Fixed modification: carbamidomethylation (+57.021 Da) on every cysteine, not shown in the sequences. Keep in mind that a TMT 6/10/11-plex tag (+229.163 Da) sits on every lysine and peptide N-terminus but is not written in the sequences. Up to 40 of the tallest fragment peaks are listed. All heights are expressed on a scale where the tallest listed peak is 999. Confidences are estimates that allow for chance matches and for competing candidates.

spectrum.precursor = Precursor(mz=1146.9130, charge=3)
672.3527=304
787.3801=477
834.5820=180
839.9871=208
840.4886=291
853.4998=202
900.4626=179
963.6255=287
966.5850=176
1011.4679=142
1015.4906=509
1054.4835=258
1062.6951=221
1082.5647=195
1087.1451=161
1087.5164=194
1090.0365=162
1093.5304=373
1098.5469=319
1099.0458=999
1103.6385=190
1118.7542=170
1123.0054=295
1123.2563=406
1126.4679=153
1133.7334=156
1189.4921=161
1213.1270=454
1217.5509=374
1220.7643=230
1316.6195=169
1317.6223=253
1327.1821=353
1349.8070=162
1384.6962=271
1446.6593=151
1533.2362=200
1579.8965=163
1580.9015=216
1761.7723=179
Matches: {"NNVDDLDSDVEEADVTEESAVETKK": "firm"}
PTMs: only the fixed ones; Monoisotopic mass: 3437.7142 Da; Intensity explained: 42%; Organism: Plasmodium falciparum
Fragment annotation: b7+ at 1015.4906 | b5+ at 787.3801 | b9+ at 1217.5509 | b4+ at 672.3527 | y11++ isotope at 840.4886 | y4+ at 963.6255 | b10+ isotope at 1317.6223 | y7+ at 1220.7643 | y5+ at 1062.6951 | y10+ isotope at 1580.9015 | y11++ at 839.9871 | y3+ at 834.5820 | b6+ at 900.4626 | b10+ at 1316.6195 | y10+ at 1579.8965 | y8+ at 1349.8070 | y6+ at 1133.7334

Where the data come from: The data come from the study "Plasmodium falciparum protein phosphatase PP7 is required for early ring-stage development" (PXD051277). Species sampled: Plasmodium falciparum 3D7. Experimental condition: strain: 3D7 DiCre PP7-HA:loxP; material: schizonts (saponin-lysed parasite pellet); medium: RPMI 1640 with Albumax II in human erythrocytes; extract: SMOAC phosphopeptide enrichment, basic reversed-phase fractionation; tmt channels: vehicle (DMSO) vs rapamycin-induced PP7 disruption, 5 each; fraction: fraction 4. For digestion, trypsin was used. Acquisition details: instrument Orbitrap Eclipse, fragmentation CID.